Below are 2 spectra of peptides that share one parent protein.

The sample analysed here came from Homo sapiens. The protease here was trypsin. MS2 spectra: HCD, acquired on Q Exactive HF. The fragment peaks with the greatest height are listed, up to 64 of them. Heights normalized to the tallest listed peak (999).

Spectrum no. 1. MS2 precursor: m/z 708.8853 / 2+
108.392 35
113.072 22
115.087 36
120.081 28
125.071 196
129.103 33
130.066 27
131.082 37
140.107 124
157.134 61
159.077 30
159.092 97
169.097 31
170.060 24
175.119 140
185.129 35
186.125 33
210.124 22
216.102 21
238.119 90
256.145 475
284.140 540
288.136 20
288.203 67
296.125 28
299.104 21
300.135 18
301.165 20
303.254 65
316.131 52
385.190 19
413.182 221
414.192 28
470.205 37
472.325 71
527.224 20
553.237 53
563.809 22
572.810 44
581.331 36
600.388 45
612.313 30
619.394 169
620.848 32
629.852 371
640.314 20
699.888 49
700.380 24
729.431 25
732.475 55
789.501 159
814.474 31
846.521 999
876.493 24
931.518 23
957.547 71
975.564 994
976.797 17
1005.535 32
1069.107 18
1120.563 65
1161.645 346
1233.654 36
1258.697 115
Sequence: GTPWEGGLFK(prop)LR 0.90
Fragment ions: 120.081 -> immonium F; 131.082 -> a2; 159.077 -> b2; 159.092 -> immonium W; 175.119 -> y1; 238.119 -> b3-H2O; 256.145 -> int PW-CO; 284.140 -> int PW; 288.136 -> int WE-CO; 288.203 -> y2; 316.131 -> int WE; 385.190 -> int TPW; 413.182 -> int PWE; 470.205 -> int PWEG; 472.325 -> y3; 527.224 -> int PWEGG; 553.237 -> b5-H2O; 572.810 -> y9-NH3++; 581.331 -> y9++; 619.394 -> y4; 620.848 -> y10-H2O++; 629.852 -> y10++; 640.314 -> int PWEGGL; 699.888 -> precursor-H2O++; 700.380 -> precursor-NH3++; 732.475 -> y5; 789.501 -> y6; 846.521 -> y7; 957.547 -> y8-H2O; 975.564 -> y8; 1161.645 -> y9; 1258.697 -> y10

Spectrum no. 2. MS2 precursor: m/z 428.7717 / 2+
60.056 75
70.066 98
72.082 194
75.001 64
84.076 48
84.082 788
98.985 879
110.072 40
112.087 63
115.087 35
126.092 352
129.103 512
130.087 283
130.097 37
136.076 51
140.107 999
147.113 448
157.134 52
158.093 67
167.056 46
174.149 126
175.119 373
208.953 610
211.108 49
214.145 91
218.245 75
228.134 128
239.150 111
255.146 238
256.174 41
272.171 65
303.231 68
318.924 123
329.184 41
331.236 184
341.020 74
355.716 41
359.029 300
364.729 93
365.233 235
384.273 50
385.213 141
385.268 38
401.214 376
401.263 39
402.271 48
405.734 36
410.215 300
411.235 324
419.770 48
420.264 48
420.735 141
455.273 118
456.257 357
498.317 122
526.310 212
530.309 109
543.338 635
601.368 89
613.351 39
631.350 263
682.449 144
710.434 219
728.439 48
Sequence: VRAQAK(prop)K 0.90
Fragment ions: 72.082 -> immonium V; 84.082 -> immonium K-NH3; 112.087 -> immonium R-NH3; 129.103 -> y1-H2O; 130.087 -> y1-NH3; 147.113 -> y1; 239.150 -> b2-NH3; 255.146 -> b5-NH3++; 256.174 -> b2; 331.236 -> y2; 355.716 -> b6++; 402.271 -> y3; 419.770 -> precursor-H2O++; 455.273 -> b4; 498.317 -> a5; 526.310 -> b5; 601.368 -> y5; 710.434 -> b6

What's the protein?
SUMO-conjugating enzyme UBC9 (UBE2I, P63279).

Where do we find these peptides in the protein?
GTPWEGGLFKLR (50-61), VRAQAKK (148-154).

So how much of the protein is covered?
Sequence coverage is 12% (19 of 158 residues).